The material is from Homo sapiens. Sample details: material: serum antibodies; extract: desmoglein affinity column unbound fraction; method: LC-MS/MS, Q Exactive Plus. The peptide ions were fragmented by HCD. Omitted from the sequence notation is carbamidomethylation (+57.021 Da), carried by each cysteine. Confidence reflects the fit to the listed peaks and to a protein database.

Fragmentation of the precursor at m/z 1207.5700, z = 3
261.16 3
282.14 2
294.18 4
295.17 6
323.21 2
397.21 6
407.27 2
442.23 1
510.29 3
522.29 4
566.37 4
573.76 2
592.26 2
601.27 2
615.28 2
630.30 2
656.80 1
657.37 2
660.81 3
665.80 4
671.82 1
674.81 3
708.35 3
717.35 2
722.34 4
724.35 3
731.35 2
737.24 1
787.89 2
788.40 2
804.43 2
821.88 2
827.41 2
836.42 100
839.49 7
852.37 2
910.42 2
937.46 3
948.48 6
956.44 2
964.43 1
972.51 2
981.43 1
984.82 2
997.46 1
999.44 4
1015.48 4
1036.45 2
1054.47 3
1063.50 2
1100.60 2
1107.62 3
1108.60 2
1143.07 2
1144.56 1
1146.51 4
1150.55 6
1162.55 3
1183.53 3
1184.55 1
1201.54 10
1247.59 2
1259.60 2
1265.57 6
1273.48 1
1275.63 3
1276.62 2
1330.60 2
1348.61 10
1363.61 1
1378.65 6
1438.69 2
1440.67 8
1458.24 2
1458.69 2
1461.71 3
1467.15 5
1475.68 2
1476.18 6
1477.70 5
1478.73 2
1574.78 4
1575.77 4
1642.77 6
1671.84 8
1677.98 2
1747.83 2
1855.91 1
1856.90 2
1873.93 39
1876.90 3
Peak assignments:
m/z 397.21: y3
m/z 510.29: y4
m/z 657.37: y5
m/z 804.43: y6
m/z 948.48: y8
m/z 1063.50: y9
m/z 1150.55: y10
m/z 1265.57: y11
m/z 1378.65: y12
m/z 1477.70: y13
m/z 1574.78: y14
m/z 787.89: y14++
m/z 1671.84: y15
m/z 836.42: y15++
m/z 1873.93: y17
m/z 937.46: y17++
m/z 615.28: b5
m/z 827.41: y15-H2O++
m/z 1855.91: y17-H2O
m/z 1856.90: y17-NH3
m/z 282.14: b3-H2O
m/z 261.16: int(FL)
m/z 294.18: int(PPV)
m/z 407.27: int(PPVL)
m/z 522.29: int(PPVLD)
m/z 788.40: y14++ iso1
Suggested sequence: AVEWESNGQPENNYKTTPPVLDSDGSFFLYSK at M+1 (prob. 75%); else AVEWESN(+0.98)GQPENNYKTTPPVLDSDGSFFLYSK (prob. 10%)
The 1 Da shift has two readings: isotope or deamidation.
Observed mass: 3619.688 Da (M+1 peak)